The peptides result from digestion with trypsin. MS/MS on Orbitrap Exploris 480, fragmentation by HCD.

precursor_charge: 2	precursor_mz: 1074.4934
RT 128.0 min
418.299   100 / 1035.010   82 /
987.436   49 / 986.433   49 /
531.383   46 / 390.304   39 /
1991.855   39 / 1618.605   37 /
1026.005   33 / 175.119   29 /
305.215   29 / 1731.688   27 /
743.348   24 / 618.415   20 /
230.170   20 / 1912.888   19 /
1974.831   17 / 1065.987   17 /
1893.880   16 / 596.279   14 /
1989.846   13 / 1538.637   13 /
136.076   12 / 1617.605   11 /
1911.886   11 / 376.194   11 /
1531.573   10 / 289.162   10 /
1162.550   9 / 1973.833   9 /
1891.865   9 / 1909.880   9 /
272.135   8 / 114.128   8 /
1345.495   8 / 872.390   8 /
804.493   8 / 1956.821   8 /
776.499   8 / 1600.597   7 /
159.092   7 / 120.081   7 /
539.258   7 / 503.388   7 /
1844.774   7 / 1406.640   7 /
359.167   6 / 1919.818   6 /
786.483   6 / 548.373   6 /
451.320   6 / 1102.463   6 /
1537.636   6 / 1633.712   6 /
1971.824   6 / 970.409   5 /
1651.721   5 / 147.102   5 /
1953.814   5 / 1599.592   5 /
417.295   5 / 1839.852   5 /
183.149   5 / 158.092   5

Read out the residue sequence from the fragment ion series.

Precursor m/z 1074.4934 at 2+ works out to 2146.972 Da neutral mass.

Stepping through the y ions from the C-terminus, beginning from water plus a proton (19.018):
y1 175.119: +156.101 = R
y2 289.162: +114.043 = N
y3 376.194: +87.032 = S
y4 539.258: +163.064 = Y
y5 596.279: +57.021 = G
y6 743.348: +147.069 = F
y7 872.390: +129.042 = E
y8 986.433: +114.043 = N
y ion 1617.605: +631.172 = an open gap
Subtracting the last y ion from MH+: 530.37 = a gap consistent with L/I + L/I, after taking off the terminal +304.21

Here is the b series, read from the N-terminus and starting from a proton (1.007):
b1 418.299: +417.292 = L/I with the terminal +304.21
b2 531.383: +113.084 = L/I
b3 618.415: +87.032 = S
b4 804.493: +186.078 = W
b ion 1162.550: +358.057 = an open gap

Reading, N- to C-terminus: (+304.21)-LLSW<358.057>NEFGYSNR (unresolved stretches are given as masses). L is written for L/I.

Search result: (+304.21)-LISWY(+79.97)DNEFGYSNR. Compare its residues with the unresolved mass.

358.057 = Y(+79.97)D (calculated 358.057)
Calculated mass 2146.969 Da; observed 2146.972 Da.

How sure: 0.99
Fragment matches:
- 175.119: y1
- 289.162: y2
- 376.194: y3
- 539.258: y4
- 596.279: y5
- 743.348: y6
- 872.390: y7
- 986.433: y8
- 1617.605: y12
- 418.299: b1
- 531.383: b2
- 618.415: b3
- 804.493: b4
- 1162.550: b6
- 158.092: y1-NH3
- 272.135: y2-NH3
- 359.167: y3-NH3
- 1599.592: y12-H2O
- 786.483: b4-H2O
- 390.304: a1
- 503.388: a2
- 776.499: a4
- 1065.987: p-NH3^2
- 120.081: immonium F
- 136.076: immonium Y
- 159.092: immonium W
- 305.215: cleaved tag
- 987.436: y8 iso1
- 1600.597: y12-H2O iso1